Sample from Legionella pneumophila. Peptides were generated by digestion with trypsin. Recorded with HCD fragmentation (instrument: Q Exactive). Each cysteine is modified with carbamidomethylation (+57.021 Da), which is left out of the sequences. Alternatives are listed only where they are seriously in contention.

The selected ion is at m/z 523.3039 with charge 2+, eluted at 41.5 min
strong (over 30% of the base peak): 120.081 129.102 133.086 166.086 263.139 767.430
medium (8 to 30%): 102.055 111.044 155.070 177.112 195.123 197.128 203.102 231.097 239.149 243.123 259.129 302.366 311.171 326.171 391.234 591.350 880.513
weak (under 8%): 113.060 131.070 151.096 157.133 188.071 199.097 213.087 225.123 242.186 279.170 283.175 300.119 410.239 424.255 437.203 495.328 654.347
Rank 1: KPLADELLF (confidence 40%)
Fragment annotation: y1 at 166.086, y2 at 279.170, b6 at 654.347, b7 at 767.430, b8 at 880.513, b4-NH3²⁺ at 197.128, imm(E) at 102.055, imm(F) at 120.081